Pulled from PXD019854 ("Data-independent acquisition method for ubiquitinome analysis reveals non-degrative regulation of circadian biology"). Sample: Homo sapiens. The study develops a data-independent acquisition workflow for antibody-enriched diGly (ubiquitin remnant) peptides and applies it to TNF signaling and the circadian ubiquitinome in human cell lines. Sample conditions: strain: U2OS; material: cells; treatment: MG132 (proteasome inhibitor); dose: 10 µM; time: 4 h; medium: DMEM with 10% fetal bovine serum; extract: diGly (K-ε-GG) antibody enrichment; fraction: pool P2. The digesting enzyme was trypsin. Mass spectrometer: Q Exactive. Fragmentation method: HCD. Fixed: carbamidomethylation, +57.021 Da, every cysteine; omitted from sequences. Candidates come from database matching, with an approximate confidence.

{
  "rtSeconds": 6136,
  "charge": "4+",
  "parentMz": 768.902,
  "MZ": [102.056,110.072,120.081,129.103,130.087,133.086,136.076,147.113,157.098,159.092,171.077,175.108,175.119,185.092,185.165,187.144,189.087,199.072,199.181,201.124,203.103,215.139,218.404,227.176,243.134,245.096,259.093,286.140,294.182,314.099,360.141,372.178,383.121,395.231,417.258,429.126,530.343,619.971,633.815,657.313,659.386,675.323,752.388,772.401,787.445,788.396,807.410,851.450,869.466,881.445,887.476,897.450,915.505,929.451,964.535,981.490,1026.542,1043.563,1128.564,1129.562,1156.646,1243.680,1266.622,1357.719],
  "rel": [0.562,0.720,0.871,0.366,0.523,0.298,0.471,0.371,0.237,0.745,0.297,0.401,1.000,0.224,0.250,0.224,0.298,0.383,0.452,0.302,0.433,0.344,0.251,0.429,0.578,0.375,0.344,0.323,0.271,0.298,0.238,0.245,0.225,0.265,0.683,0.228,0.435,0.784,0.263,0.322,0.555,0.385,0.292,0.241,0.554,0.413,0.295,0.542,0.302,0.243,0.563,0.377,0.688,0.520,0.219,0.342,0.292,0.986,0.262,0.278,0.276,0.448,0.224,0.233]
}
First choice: TTTEELLVLLEEGTWNSIQQQEIK[GG]R
P(correct): 99%
Close rivals: none
Molecular formula: C133H218N36O47 | Theoretical neutral mass: 3071.5775 Da | Matched intensity: 53% | Bonds covered: 14 of 24 | Protein: Spatacsin (SPG11, Q96JI7) | Residues: 1310-1334 | Organism: Homo sapiens | Order taken from the database: T3-L6, L7-V8, L9-T14
Interpreted peaks: y(1) (175.119) | y(7) (1043.563) | imm W (159.092) | y(6) (915.505) | y(2) (417.258) | int. EL (243.134) | b(8) (887.476) | imm E (102.056) | y(4) (659.386) | y(5) (787.445) | int. LL-CO (199.181) | y(9) (1243.680) | y(3) (530.343) | b(2) (203.103) | int. LL (227.176) | a(2) (175.108) | b(6) (675.323) | int. EL-CO (215.139) | int. EE (259.093) | b(3)-H2O (286.140) | b(6)-H2O (657.313) | b(8)-H2O (869.466) | int. SI (201.124) | y(7)-NH3 (1026.542) | y(8) (1156.646) | int. EEL (372.178) | y(11)^2 (772.401) | int. TEE (360.141) | y(10) (1357.719) | b(2)-H2O (185.092)